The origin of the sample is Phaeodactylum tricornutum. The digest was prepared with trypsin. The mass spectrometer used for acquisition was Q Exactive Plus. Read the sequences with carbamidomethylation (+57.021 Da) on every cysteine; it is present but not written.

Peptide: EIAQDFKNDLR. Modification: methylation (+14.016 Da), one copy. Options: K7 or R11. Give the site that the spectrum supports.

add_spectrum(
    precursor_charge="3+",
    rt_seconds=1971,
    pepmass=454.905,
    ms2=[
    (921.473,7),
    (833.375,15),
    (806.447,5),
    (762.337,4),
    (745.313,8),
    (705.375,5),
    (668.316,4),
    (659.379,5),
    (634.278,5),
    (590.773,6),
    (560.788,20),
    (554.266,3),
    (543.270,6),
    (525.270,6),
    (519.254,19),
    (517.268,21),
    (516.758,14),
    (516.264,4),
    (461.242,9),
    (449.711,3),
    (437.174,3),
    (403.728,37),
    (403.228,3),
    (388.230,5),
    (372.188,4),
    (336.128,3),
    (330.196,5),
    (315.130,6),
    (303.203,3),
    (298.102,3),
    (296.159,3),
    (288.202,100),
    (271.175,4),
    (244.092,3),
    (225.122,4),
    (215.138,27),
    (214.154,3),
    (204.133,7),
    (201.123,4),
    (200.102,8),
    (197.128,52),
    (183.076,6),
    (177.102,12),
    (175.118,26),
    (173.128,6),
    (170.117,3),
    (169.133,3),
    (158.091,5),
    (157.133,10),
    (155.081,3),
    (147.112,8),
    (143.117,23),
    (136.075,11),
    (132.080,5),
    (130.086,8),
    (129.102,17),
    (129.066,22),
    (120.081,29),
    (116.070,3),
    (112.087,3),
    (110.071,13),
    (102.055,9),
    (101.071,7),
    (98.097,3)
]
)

K7 bears the modification, and the peptide is EIAQDFK(me)NDLR. The modification must be on K7, not on R11, to fit y1 at 175.118, y2 at 288.202 and y4 at 517.268.

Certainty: 90%
Peak labels: 288.202 is y2; 403.728 is y6^2; 120.081 is imm(F); 215.138 is a2; 175.118 is y1; 517.268 is y4; 560.788 is y9^2; 519.254 is int DFK(me)N; 516.758 is y8-17^2; 102.055 is a1; 461.242 is y7^2; 200.102 is int AQ; 101.071 is imm(Q); 921.473 is y7; 525.270 is y8^2; 315.130 is int AQD; 330.196 is y5^2; 158.091 is y1-17; 806.447 is y6; 659.379 is y5; 516.264 is y8-18^2; 271.175 is y2-17; 372.188 is int K(me)ND; 225.122 is b2-18; 244.092 is int QD; 296.159 is b3-18; 403.228 is y3; 112.087 is imm(R-17)